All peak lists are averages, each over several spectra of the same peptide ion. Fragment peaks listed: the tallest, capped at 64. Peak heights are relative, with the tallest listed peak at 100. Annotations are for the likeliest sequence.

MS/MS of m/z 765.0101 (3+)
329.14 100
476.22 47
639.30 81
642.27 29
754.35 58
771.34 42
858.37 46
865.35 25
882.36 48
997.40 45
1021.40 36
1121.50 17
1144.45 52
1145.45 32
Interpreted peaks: 329.14 = y3 | 476.22 = y4 | 639.30 = y5 | 642.27 = b5 | 754.35 = y6 | 771.34 = b6 | 858.37 = b7 | 865.35 = y7-NH3 | 882.36 = y7 | 997.40 = y8 | 1021.40 = b8 | 1121.50 = a9 | 1144.45 = y9 | 1145.45 = y9 isotope
Candidates, best first:
* DRLEQESYQFDQDYFPGR: 0.99
PTMs: none
Formula: C101H141N27O35
Monoisotopic mass: 2292.0083 Da
Bond coverage: 11 of 17
Order not fixed by the main ion series: D1-Q5, P16-R18

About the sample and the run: Sample species: Zea mays. Frag. method: HCD. MS2 resolution: low (0.5 m/z tolerance).